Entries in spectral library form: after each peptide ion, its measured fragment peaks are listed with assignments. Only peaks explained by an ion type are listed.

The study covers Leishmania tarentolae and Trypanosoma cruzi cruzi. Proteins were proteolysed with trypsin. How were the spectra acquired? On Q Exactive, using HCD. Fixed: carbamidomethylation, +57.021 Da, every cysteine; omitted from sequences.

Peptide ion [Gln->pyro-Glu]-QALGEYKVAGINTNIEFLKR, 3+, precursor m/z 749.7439
171.113|10.9 (internal LG)
175.119|50.2 (y1)
187.071|33.0 (internal GE)
188.104|10.9 (internal NT-CO)
198.088|12.7 (internal NT-H2O)
200.140|6.7 (y3-NH3 2+)
216.098|26.4 (internal NT)
228.135|12.3 (internal IN)
242.150|6.9 (internal ALG)
268.165|21.5 (a3)
292.165|21.5 (internal YK)
296.161|32.4 (b3)
300.155|19.1 (internal LGE)
303.214|20.2 (y2)
353.182|25.4 (b4)
356.229|7.3 (internal KVAG)
416.298|12.3 (y3)
482.224|38.8 (b5)
563.367|45.1 (y4)
645.288|16.1 (b6)
674.400|7.1 (y5-H2O)
692.410|100.0 (y5)
773.383|7.4 (b7)
805.495|57.7 (y6)
872.453|25.7 (b8)
902.510|14.2 (y7-NH3)
919.535|44.5 (y7)
943.490|15.5 (b9)
1000.515|34.4 (b10)
1020.586|33.9 (y8)
1113.596|14.5 (b11)
1117.599|16.8 (y9-NH3)
1134.622|30.0 (y9)
1227.644|11.7 (b12)
1304.724|10.7 (y11)
1442.731|8.0 (b14)
Probability correct: 99%

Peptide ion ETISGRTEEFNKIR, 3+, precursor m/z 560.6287
120.081|88.0 (F immonium)
158.093|8.7 (y1-NH3)
175.119|80.5 (y1)
203.103|66.5 (a2)
213.087|84.6 (b2-H2O)
231.097|54.2 (b2)
288.203|37.8 (y2)
301.162|12.4 (internal SGR)
326.172|21.5 (b3-H2O)
413.203|17.8 (b4-H2O)
416.297|31.5 (y3)
513.314|8.5 (y4-NH3)
530.342|61.8 (y4)
625.333|24.6 (y10 2+)
668.853|100.0 (y11 2+)
677.410|38.7 (y5)
725.396|53.1 (y12 2+)
727.374|12.9 (b7-H2O)
806.456|24.5 (y6)
856.416|23.6 (b8-H2O)
985.459|37.5 (b9-H2O)
1036.550|8.3 (y8)
Probability correct: 99%